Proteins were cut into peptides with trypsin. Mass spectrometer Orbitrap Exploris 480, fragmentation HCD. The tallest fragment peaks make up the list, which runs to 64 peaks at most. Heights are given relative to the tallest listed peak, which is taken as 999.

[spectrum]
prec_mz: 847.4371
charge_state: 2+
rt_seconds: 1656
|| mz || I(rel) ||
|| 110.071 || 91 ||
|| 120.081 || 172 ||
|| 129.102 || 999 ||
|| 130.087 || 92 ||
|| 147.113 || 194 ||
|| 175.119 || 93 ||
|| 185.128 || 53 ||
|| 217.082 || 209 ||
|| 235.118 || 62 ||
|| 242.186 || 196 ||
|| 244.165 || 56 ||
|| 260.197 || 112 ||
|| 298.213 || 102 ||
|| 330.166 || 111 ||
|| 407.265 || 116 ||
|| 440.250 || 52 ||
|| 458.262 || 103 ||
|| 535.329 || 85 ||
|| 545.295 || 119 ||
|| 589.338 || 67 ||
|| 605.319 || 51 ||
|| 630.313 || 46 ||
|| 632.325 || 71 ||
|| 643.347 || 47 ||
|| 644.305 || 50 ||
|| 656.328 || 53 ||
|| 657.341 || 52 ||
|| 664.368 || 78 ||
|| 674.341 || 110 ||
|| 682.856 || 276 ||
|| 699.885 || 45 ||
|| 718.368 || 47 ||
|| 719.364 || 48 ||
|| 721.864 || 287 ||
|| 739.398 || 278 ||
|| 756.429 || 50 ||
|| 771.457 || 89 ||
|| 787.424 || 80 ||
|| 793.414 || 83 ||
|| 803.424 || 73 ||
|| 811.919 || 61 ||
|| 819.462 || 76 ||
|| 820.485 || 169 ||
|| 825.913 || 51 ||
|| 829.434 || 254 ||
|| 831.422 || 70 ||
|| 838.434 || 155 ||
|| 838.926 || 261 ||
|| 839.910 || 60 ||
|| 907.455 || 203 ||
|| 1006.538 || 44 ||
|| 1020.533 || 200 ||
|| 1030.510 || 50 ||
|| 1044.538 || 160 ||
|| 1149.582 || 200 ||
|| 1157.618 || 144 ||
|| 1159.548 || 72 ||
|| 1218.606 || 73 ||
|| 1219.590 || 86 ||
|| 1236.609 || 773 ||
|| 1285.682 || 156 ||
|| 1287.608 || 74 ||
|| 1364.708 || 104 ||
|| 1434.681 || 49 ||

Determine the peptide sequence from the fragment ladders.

Precursor m/z 847.4371, charge 2+, neutral mass 1692.860 Da.

Take water plus a proton (19.018) as the start and read the y series from the C-terminus:
y1 147.113: +128.095 = K
y2 260.197: +113.084 = L/I
y3 407.265: +147.068 = F
y4 535.329: +128.064 = Q
y5 664.368: +129.039 = E
y6 793.414: +129.046 = E
y7 907.455: +114.041 = N
y8 1020.533: +113.078 = L/I
y9 1149.582: +129.049 = E
y10 1236.609: +87.027 = S
y11 1364.708: +128.099 = K
How far from the last y ion to MH+? 329.16 = unidentified residues

The b-ion series, read from the N-terminus, with a start of 1.007 (one proton):
b2 217.082: +216.075 = a mass that would fit C + L/I, or D + T, or E + S
b3 330.166: +113.084 = L/I
b4 458.262: +128.096 = K
b5 545.295: +87.033 = S
b6 674.341: +129.046 = E
b7 787.424: +113.083 = L/I
b9 1030.510: +243.086 = a mass that would fit D + Q, or E + N, or G + W
b10 1159.548: +129.038 = E
b11 1287.608: +128.060 = Q
b12 1434.681: +147.073 = F
Beyond the last b ion, up to the whole peptide (MH+, less water): 241.18 = a mass that would fit K + L/I

These singly charged ions give only part of the sequence: (216.075 Da)LKSELNEEQFLK. L = Leu or Ile.

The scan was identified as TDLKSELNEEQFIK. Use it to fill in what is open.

Gap 216.075 -> TD (216.075)
Calculated mass 1692.857 Da; observed 1692.860 Da.

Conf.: near certain
Peak identities: 120.081 = immonium F, 129.102 = y1-18, 130.087 = y1-17, 147.113 = y1, 217.082 = b2, 242.186 = y2-18, 260.197 = y2, 330.166 = b3, 407.265 = y3, 440.250 = b4-18, 458.262 = b4, 535.329 = y4, 545.295 = b5, 644.305 = b11^2, 656.328 = b6-18, 664.368 = y5, 674.341 = b6, 682.856 = y11^2, 739.398 = y12^2, 787.424 = b7, 793.414 = y6, 838.434 = precursor-18^2, 838.926 = precursor-17^2, 907.455 = y7, 1020.533 = y8, 1030.510 = b9, 1149.582 = y9, 1159.548 = b10, 1218.606 = y10-18, 1219.590 = y10-17, 1236.609 = y10, 1287.608 = b11, 1364.708 = y11, 1434.681 = b12